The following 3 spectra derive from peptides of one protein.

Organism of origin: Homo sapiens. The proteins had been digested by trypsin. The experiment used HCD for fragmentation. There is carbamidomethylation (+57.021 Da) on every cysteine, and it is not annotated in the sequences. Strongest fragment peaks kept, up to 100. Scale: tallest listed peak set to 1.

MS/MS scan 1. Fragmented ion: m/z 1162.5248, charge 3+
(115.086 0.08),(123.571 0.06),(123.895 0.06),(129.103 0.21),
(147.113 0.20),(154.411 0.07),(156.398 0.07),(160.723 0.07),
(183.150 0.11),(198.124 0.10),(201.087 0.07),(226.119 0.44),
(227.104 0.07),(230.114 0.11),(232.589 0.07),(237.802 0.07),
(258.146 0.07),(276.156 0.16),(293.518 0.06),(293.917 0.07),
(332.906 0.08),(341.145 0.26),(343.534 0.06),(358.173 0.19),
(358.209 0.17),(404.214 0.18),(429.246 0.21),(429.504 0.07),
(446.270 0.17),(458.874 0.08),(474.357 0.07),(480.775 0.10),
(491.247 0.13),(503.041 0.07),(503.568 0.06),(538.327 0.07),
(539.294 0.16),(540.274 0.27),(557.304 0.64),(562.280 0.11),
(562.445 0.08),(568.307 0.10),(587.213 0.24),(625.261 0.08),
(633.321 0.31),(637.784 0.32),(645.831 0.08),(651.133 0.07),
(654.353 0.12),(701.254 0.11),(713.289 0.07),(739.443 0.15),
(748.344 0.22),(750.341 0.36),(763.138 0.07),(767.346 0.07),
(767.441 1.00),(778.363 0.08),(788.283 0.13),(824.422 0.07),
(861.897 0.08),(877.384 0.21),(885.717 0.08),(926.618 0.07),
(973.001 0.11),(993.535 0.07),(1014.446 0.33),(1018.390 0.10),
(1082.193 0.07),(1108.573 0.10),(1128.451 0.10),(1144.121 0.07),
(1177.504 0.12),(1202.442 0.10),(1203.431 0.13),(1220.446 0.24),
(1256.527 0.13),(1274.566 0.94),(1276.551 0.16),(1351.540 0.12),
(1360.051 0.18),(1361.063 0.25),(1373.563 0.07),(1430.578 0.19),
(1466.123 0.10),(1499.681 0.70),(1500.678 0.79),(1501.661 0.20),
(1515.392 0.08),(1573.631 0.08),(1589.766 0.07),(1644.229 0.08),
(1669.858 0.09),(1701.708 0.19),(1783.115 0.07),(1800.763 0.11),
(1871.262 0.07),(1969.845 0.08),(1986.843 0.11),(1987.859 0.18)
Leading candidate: KASAAQPIPENMDNSMVSDPQPYHEDAASGAEK
Posterior probability: 0.99
Explained peaks: 129.103: y1-H2O, 147.113: y1, 198.124: int(QP-CO), 201.087: int(AE), 226.119: int(QP), 227.104: int(PE), 230.114: int(ASA), 258.146: y2-H2O, 276.156: y2, 341.145: int(PEN), 358.173: int(SAAQ), 358.209: b4, 404.214: y4, 429.246: b5, 491.247: y5, 539.294: b6-H2O, 540.274: b6-NH3, 557.304: b6, 562.280: y6, 587.213: int(PENMD), 633.321: y7, 637.784: y12²⁺, 654.353: b7, 701.254: int(PENMDN), 713.289: int(PYHEDA), 739.443: a8, 748.344: y8, 750.341: y14²⁺, 767.441: b8, 877.384: y9, 993.535: b10, 1014.446: y10, 1177.504: y11, 1274.566: y12, 1351.540: y25-NH3²⁺, 1360.051: y25²⁺, 1499.681: y14, 1500.678: y14 13C, 1969.845: b19-NH3

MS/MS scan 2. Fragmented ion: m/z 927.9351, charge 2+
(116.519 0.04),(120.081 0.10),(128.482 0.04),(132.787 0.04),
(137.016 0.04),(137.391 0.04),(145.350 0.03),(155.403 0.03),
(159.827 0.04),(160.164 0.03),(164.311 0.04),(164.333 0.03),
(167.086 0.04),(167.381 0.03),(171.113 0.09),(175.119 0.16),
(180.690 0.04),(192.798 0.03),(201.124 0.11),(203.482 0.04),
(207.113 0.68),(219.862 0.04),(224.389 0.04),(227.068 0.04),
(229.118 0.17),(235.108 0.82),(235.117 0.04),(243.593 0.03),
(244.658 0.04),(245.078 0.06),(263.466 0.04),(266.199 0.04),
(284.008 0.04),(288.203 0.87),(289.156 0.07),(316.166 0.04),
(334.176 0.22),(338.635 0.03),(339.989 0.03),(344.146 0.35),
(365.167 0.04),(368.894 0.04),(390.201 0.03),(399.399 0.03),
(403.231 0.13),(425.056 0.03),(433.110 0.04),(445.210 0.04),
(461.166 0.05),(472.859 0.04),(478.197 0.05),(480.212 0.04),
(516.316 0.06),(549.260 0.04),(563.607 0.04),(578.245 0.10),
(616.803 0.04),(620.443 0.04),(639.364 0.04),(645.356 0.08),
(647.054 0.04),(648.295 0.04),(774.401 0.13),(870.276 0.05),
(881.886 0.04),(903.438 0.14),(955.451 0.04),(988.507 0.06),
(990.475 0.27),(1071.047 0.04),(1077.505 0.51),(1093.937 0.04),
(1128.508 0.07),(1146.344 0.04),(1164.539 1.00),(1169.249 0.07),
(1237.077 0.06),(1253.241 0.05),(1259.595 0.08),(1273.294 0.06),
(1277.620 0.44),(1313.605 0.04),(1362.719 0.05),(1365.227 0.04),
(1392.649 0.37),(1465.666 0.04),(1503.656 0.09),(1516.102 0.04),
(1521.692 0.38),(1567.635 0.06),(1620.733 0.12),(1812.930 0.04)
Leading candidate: SFVEDLSSSEEELDLR
Posterior probability: 0.99
Explained peaks: 120.081: immonium F, 175.119: y1, 201.124: int(LS), 207.113: a2, 227.068: int(ED-H2O), 229.118: int(VE), 235.108: b2, 245.078: int(ED), 288.203: y2, 316.166: b3-H2O, 334.176: b3, 344.146: int(VED), 403.231: y3, 445.210: b4-H2O, 516.316: y4, 578.245: b5, 645.356: y5, 774.401: y6, 903.438: y7, 990.475: y8, 1077.505: y9, 1164.539: y10, 1277.620: y11, 1392.649: y12, 1521.692: y13

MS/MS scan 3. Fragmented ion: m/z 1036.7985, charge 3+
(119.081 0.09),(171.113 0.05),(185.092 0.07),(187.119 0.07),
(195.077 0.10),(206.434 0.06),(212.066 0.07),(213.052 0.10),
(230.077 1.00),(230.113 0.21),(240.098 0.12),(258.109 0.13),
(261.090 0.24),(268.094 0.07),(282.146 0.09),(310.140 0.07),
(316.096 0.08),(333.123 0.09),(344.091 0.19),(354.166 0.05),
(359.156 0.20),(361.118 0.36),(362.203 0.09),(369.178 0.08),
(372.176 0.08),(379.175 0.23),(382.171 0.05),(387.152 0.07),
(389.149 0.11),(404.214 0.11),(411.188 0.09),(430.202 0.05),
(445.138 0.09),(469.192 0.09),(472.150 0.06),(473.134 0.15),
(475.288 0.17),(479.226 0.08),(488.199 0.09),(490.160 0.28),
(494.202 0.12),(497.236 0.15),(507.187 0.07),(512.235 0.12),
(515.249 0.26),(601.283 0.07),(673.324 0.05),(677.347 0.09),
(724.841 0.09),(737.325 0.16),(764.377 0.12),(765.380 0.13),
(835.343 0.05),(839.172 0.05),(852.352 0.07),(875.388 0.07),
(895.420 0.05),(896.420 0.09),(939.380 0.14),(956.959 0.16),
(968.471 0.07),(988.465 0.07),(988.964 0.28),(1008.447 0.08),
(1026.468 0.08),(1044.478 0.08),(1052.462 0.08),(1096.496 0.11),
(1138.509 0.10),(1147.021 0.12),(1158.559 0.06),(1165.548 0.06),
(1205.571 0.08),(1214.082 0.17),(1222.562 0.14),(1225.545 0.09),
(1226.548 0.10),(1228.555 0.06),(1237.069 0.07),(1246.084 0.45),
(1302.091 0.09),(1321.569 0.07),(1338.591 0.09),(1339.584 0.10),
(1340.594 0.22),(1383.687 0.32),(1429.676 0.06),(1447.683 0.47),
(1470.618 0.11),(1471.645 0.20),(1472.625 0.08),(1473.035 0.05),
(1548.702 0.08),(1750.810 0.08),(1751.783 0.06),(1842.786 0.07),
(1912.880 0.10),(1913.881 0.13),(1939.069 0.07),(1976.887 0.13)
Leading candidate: DNMEQPTTSQPETTTPQGLLSDKDDM[Oxidation]GR
Posterior probability: 0.99
Explained peaks: 171.113: int(GL), 212.066: b2-H2O, 213.052: b2-NH3, 230.077: b2, 230.113: int(EQ-CO), 240.098: int(EQ-H2O), 258.109: int(EQ), 261.090: int(ME), 333.123: a3, 344.091: b3-NH3, 359.156: int(DKD), 361.118: b3, 379.175: y3, 389.149: int(MEQ), 430.202: y4-CH4SO, 472.150: b4-H2O, 473.134: b4-NH3, 490.160: b4, 494.202: y4, 515.249: int(PTTSQ), 673.324: y6-CH4SO, 737.325: y6, 852.352: y7, 875.388: y8-CH4SO, 939.380: y8, 956.959: y18-CH4SO²⁺, 988.465: y9-CH4SO, 988.964: y18²⁺, 1044.478: y19-NH3²⁺, 1052.462: y9, 1138.509: y21-NH3²⁺, 1147.021: y21²⁺, 1165.548: y10, 1214.082: y23-CH4SO²⁺, 1222.562: y11, 1237.069: y23-H2O²⁺, 1246.084: y23²⁺, 1383.687: y13-CH4SO, 1429.676: y13-H2O, 1447.683: y13, 1750.810: y16

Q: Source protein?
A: Acrosomal protein KIAA1210 (KIAA1210, Q9ULL0).